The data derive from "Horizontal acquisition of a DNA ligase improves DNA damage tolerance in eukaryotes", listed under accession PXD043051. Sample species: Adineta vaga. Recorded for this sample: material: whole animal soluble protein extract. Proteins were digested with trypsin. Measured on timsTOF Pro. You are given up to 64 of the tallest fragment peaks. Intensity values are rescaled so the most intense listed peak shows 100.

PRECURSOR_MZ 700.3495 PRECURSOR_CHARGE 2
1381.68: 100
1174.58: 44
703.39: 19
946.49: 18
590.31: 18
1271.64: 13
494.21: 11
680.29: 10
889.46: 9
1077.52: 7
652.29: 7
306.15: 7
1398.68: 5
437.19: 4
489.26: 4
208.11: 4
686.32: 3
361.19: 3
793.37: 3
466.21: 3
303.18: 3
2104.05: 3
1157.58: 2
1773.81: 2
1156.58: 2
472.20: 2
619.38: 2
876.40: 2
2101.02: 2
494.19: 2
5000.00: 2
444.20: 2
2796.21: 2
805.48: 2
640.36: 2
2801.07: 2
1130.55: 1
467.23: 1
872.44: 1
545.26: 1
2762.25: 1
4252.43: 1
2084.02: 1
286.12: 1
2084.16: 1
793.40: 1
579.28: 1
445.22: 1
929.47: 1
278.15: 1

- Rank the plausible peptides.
  QPPMGWLTWQR, 0.99

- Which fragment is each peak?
  208.11: b2-H2O
286.12: internal PMG
303.18: y2
306.15: b3-NH3
437.19: b4-NH3
472.20: internal PMGW
489.26: y3
494.21: b5-NH3
579.28: y9-NH3++
590.31: y4
680.29: b6-NH3
703.39: y5
793.37: b7-NH3
872.44: y6-NH3
889.46: y6
929.47: y7-NH3
946.49: y7
1077.52: y8
1156.58: y9-H2O
1157.58: y9-H2O M+1
1174.58: y9
1271.64: y10

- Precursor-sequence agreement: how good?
  Error in ppm: -1.6 (calculated m/z 700.3506).

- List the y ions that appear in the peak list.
  y2, y3, y4, y5, y6, y7, y8, y9 and y10.

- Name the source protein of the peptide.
  Alpha-galactosidase (EDS130_LOCUS8616, A0A813Y3B7, Adineta ricciae), residues 465 to 475; the same sequence is also encoded elsewhere (other genes: 22).

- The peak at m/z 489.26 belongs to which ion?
  m/z 489.26: y3, the last 3 residues (WQR), charge 1+.